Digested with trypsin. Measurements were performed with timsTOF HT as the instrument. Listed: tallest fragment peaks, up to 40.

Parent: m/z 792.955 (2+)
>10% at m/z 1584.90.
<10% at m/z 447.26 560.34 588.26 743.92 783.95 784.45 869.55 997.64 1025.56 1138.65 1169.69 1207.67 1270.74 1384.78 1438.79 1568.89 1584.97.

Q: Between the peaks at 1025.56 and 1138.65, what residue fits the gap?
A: The match is leucine or isoleucine (L/I): gap 113.09, residue mass 113.08.

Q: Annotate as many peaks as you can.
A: 1584.90 = precursor; 869.55 = y8; 1384.78 = y13; 784.45 = precursor-H2O++ isotope; 783.95 = precursor-H2O++; 1169.69 = y11; 560.34 = y5; 447.26 = y4; 1270.74 = y12; 1438.79 = b14; 1025.56 = b10; 1138.65 = b11; 997.64 = y9; 588.26 = b6; 1207.67 = b12-H2O

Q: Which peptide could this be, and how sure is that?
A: VTNTGDKPLVLSNVK
Est. probability: 0.99
Alternative assignments: -

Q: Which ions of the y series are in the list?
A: y4, y5, y8, y9, y11, y12 and y13.

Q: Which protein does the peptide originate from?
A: DUF1573 domain-containing protein (D1631_06725, A0A3M7TDI0), residues 46 to 60 (shared; other genes: 1).

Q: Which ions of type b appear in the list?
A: b6, b10, b11 and b14.

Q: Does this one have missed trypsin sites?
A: Zero.